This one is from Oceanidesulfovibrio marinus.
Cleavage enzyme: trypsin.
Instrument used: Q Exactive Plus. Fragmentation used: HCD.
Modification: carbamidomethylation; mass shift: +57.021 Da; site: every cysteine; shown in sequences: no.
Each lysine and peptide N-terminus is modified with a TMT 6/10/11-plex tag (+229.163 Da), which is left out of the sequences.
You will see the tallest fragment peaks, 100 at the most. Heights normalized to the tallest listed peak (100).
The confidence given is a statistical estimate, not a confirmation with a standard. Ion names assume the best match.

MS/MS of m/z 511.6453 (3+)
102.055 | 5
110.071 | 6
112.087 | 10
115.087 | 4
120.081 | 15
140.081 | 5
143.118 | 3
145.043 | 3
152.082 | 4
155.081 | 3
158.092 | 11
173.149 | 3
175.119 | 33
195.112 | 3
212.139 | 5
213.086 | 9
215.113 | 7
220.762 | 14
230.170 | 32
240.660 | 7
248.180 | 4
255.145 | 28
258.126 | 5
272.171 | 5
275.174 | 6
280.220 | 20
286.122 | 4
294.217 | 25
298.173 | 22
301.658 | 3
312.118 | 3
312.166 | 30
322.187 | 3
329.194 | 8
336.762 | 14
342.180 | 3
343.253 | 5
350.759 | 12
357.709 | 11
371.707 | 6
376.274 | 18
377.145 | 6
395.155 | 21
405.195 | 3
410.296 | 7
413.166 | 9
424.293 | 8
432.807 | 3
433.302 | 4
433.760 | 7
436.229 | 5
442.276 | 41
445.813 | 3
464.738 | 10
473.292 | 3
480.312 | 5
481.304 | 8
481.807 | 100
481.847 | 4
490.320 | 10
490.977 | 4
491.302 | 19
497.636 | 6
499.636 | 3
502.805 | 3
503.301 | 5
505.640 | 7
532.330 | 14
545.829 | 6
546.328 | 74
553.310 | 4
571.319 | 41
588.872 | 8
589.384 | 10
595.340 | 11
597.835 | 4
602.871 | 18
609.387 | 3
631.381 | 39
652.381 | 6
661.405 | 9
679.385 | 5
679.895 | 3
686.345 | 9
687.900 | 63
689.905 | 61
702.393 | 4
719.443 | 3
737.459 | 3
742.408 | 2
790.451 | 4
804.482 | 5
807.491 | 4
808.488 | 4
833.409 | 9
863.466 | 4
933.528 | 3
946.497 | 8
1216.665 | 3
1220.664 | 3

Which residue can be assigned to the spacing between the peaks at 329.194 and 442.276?
The step is 113.082; leucine or isoleucine (L/I) has residue mass 113.084 and matches it.

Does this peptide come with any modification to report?
Negative.

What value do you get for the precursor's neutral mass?
Applying (m/z − 1.00728) × 3 yields 1531.914 Da.

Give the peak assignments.
175.119 -> y1+ | 272.171 -> y2+ | 329.194 -> y3+ | 442.276 -> y4+ | 571.319 -> y5+ | 686.345 -> y6+ | 833.409 -> y7+ | 946.497 -> y8+ | 294.217 -> b1++ | 350.759 -> b2++ | 424.293 -> b3++ | 481.807 -> b4++ | 546.328 -> b5++ | 602.871 -> b6++ | 631.381 -> b7++ | 158.092 -> y1-NH3+ | 255.145 -> y2-NH3+ | 312.166 -> y3-NH3+ | 553.310 -> y5-H2O+ | 473.292 -> b4-NH3++ | 505.640 -> prec-H2O+++ | 155.081 -> int. GP | 102.055 -> Imm-E | 112.087 -> Imm-R-NH3 | 120.081 -> Imm-F | 230.170 -> whole tag

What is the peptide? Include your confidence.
{"KLFDEIGPR": "very strong"}

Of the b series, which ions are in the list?
b1, b2, b3, b4, b5, b6 and b7.

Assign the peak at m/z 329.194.
m/z 329.194 is due to y3+, that is, the last 3 residues (GPR), charge 1+.

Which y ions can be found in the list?
y1, y2, y3, y4, y5, y6, y7 and y8.

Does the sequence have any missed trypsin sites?
Number missed: 1, directly after K1.